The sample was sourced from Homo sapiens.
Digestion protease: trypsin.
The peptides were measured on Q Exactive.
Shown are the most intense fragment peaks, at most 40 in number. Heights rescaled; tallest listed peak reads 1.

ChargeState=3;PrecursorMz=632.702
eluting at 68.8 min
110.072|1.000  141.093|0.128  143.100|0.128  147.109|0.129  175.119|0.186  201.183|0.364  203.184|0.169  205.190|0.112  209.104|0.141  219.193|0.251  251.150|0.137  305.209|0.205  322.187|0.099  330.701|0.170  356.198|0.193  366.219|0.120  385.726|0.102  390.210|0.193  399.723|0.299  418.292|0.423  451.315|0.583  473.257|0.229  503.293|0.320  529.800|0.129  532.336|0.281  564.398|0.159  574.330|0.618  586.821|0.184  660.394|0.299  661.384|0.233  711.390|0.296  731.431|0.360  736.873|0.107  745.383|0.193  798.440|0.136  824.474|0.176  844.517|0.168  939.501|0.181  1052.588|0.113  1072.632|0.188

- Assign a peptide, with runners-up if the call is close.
  [iTRAQ8plex]-LNQALLDLHALGSAR (confident, 99%)

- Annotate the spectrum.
  y1 (175.119); y4 (390.210); y5 (503.293); y6 (574.330); y7 (711.390); y7++ (356.198); y8 (824.474); y9 (939.501); y10 (1052.588); b1 (418.292); b2 (532.336); b3 (660.394); b4 (731.431); b5 (844.517); b7 (1072.632); int(HA) (209.104); int(LH) (251.150); int(LHA) (322.187); imm. H (110.072)